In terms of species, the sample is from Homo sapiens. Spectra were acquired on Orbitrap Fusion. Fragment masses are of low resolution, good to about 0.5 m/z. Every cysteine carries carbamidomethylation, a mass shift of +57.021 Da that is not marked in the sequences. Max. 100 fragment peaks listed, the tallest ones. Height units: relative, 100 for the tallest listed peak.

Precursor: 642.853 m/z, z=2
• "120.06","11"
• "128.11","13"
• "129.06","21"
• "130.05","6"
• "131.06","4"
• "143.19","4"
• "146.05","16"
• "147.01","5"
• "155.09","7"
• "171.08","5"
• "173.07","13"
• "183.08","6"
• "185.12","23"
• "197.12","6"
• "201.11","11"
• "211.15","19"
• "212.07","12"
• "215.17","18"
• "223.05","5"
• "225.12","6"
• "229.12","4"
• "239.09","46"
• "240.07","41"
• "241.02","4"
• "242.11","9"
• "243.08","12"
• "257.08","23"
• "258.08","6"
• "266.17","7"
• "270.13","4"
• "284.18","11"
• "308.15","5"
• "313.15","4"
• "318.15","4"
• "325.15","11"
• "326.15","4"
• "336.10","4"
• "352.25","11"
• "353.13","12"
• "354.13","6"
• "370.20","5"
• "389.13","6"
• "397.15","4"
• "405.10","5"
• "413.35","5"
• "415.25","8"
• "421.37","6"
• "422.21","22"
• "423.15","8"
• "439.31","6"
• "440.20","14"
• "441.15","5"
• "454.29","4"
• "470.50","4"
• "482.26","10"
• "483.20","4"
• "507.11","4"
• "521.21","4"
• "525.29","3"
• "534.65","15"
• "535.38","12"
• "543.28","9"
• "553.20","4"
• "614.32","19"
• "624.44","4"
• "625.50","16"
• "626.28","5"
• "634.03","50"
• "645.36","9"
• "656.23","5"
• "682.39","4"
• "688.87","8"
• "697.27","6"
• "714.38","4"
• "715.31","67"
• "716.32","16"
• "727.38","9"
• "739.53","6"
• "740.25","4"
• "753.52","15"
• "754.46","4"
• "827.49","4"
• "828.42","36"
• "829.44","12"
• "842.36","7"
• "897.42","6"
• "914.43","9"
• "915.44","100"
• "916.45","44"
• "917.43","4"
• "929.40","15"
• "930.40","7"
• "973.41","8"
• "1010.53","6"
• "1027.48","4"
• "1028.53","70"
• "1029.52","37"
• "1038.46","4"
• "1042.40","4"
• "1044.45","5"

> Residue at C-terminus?
Arginine, written R.

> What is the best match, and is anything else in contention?
1. QQISLATQMVR[Label:13C(6)15N(4)], probability 99%

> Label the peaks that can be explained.
y1 185.12
y2 284.18
y3 415.25
y4 543.28
y6 715.31
y7 828.42
y8 915.44
y9 1028.53
b2 257.08
b3 370.20
y2-H2O 266.17
y3-H2O 397.15
y4-H2O 525.29
y6-H2O 697.27
y8-H2O 897.42
y9-H2O 1010.53
b2-H2O 239.09
b3-H2O 352.25
b3-NH3 353.13
b4-NH3 440.20
b5-NH3 553.20
a2 229.12
a7 714.38
precursor-H2O^2+ 634.03
b4-NH3 isotope 441.15
y6 isotope 716.32
y7 isotope 829.44
y8 isotope 916.45
y9 isotope 1029.52

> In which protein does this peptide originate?
T-complex protein 1 subunit epsilon (CCT5, P48643), residues 515 to 525.

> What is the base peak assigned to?
The peak at m/z 915.44 is the ion y8, which here means the last 8 residues (SLATQMVR), charge 1+.